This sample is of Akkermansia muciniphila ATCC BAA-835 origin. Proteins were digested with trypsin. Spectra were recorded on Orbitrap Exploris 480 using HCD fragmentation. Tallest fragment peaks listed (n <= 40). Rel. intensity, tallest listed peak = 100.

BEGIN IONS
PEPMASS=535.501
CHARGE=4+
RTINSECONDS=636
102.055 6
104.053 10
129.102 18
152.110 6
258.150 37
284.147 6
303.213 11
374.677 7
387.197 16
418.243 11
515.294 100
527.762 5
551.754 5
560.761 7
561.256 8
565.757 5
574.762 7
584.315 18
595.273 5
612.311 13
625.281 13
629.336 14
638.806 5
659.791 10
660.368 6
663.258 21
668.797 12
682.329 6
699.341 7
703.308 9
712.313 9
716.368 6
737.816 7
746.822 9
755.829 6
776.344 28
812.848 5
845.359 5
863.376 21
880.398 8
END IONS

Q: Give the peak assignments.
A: 303.21 = y2 +RK, 152.11 = y2²⁺, 418.24 = y3 +D, 515.29 = y4 +P, 258.15 = y4²⁺, 629.34 = y5 +N, 716.37 = y6 +S, 574.76 = y10²⁺, 638.81 = y11²⁺ +K, 682.33 = y12²⁺ +S, 663.26 = b5, 776.34 = b6 +L, 863.38 = b7 +S, 560.76 = b9²⁺ +KE, 625.28 = b10²⁺ +E, 668.80 = b11²⁺ +S, 712.31 = b12²⁺ +S, 755.83 = b13²⁺ +S, 812.85 = b14²⁺ +N, 129.10 = y1-H2O, 612.31 = y5-NH3, 699.34 = y6-NH3, 565.76 = y10-H2O²⁺, 845.36 = b7-H2O, 551.75 = b9-H2O²⁺, 659.79 = b11-H2O²⁺, 703.31 = b12-H2O²⁺, 746.82 = b13-H2O²⁺, 102.06 = imm E, 104.05 = imm M

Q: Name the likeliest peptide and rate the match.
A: MMRDELSKEESSSNPDRK
P(correct): 0.99
Not ruled out: none in contention